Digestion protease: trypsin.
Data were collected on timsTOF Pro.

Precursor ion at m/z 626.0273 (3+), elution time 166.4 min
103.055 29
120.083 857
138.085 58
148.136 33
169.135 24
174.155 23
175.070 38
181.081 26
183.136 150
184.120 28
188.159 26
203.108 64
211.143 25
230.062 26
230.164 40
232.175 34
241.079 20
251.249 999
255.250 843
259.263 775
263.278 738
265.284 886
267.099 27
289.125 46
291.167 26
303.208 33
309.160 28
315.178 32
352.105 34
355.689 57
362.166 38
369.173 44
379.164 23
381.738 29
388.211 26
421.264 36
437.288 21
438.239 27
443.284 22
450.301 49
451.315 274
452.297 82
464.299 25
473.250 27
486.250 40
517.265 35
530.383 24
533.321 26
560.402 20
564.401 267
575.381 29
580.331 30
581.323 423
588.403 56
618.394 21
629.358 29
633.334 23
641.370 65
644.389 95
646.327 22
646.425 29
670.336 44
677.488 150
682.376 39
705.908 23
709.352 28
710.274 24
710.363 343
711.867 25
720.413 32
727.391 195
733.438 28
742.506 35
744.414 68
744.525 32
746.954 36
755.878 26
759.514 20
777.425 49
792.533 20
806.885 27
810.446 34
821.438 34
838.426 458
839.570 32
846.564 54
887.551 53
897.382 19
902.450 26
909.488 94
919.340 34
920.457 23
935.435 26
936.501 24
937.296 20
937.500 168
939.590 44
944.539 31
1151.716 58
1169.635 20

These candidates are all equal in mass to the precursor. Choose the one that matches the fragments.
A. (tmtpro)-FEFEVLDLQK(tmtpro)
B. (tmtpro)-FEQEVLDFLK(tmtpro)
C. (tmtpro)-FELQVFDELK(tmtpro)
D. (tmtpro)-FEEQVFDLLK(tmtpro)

(tmtpro)-FEEQVFDLLK(tmtpro), listed as D. Matched b and y ions stand at 2 for A, 6 for B, 3 for C and 8 for D.

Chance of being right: 99%
Fragment annotation: 451.315 is y(1); 564.401 is y(2); 677.488 is y(3); 939.590 is y(5); 581.323 is b(2); 710.363 is b(3); 838.426 is b(4); 937.500 is b(5); 920.457 is b(5)-17; 682.376 is a(3); 120.083 is imm(F)